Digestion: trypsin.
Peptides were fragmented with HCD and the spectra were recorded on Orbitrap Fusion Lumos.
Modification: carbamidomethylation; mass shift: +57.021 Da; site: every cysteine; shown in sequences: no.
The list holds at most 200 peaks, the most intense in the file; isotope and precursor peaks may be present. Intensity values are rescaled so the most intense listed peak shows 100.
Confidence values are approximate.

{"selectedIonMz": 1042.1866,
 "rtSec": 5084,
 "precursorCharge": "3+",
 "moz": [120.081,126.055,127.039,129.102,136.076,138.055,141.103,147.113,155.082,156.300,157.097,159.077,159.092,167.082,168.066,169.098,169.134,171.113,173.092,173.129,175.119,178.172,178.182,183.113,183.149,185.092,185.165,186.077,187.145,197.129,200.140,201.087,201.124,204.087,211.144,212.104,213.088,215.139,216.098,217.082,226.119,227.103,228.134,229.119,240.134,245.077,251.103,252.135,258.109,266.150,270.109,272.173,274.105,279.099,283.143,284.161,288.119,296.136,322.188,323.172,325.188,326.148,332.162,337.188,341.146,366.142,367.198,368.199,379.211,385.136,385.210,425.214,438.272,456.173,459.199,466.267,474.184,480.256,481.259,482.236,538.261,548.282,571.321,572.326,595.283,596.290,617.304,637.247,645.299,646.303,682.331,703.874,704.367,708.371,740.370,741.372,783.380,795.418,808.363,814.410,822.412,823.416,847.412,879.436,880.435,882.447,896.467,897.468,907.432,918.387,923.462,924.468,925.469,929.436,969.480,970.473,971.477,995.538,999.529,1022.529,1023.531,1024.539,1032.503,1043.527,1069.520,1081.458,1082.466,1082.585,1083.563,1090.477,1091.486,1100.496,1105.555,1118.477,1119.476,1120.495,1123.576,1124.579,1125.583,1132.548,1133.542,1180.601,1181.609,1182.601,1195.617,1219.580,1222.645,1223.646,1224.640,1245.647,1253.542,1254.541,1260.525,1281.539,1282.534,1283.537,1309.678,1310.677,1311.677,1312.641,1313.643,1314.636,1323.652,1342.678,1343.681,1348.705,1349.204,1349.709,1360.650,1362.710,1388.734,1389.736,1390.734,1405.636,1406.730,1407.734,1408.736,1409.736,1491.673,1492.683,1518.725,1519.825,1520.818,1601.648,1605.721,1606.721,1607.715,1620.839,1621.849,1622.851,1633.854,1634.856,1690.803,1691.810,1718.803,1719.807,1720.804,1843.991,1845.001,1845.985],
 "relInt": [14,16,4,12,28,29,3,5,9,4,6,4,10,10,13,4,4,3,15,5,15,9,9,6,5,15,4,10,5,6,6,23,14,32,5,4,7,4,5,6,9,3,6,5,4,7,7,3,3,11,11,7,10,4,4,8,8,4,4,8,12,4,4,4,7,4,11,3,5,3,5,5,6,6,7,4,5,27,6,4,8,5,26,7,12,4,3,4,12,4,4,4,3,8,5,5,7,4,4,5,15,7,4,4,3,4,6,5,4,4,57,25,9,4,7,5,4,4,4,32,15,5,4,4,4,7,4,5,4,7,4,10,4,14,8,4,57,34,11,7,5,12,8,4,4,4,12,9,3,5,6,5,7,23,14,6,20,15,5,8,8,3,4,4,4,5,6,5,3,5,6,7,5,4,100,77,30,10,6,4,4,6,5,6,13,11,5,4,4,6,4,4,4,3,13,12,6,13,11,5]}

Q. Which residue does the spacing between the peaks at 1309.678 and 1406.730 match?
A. Gap: 97.052 | Match: proline (P) | Residue mass: 97.053

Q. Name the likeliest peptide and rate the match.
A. AESADYSVTGHYPLNLPSVTVTNLDTFGR
Match probability: 0.99

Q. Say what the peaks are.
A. y13 (1406.730) | y13 13C (1407.734) | y10 (1123.576) | y8 (923.462) | y10 13C (1124.579) | y9 (1022.529) | y13 13C2 (1408.736) | Imm-Y (136.076) | y4 (480.256) | y8 13C (924.468) | b12 (1281.539) | b2 (201.087) | y12 (1309.678) | y7 (822.412) | a2 (173.092) | y9 13C (1023.531) | y1 (175.119) | int PS (185.092) | y12 13C (1310.677) | int VT (201.124) | b11 (1118.477) | Imm-F (120.081) | b12 13C (1282.534) | b16 (1718.803) | y17 (1843.991) | b15 (1605.721) | b16 13C (1719.807) | y11 (1222.645) | y5 (595.283) | int PLN (325.188) | int PSV-H2O (266.150) | b15 13C (1606.721) | y10 13C2 (1125.583) | b3-H2O (270.109) | y17 13C (1845.001) | int PS-H2O (167.082) | y13 13C3 (1409.736) | int SAD (274.105) | y11 13C (1223.646) | y8 13C2 (925.469) | b3 (288.119) | y6 (708.371) | b11 13C (1119.476) | int PSV (284.161) | y7 13C (823.416) | b4-H2O (341.146) | a11 (1090.477) | int YS (251.103) | int TGHY (459.199) | int LN (228.134) | y4 13C (481.259) | int LN-CO (200.140) | int PS-CO (157.097) | a12 (1253.542) | int PLNL (438.272) | b12 13C2 (1283.537) | b16 13C2 (1720.804) | y14 (1519.825) | int VT-H2O (183.113) | b14 (1491.673) | b5-H2O (456.173) | int ES (217.082) | b15 13C2 (1607.715) | b5 (474.184) | y12 13C2 (1311.677) | int PSVT (385.210) | int PL (211.144) | y3 (379.211) | int TN (216.098) | y9 13C2 (1024.539) | y14 13C (1520.818) | int LD (229.119) | a12 13C (1254.541) | int VT-CO (173.129) | int PL-CO (183.149) | y13²⁺ (703.874) | y28-NH3²⁺ (1518.725) | int SA (159.077) | b14 13C (1492.683) | a16 (1690.803) | y5 13C (596.290) | b6 (637.247) | y15 13C (1634.856) | int TGH (296.136) | y10-H2O (1105.555) | int DY (279.099) | y15 (1633.854) | a11 13C (1091.486) | y11 13C2 (1224.640) | a16 13C (1691.810)

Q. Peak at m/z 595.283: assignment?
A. It is y5 at m/z 595.283: the last 5 residues (DTFGR), charge 1+.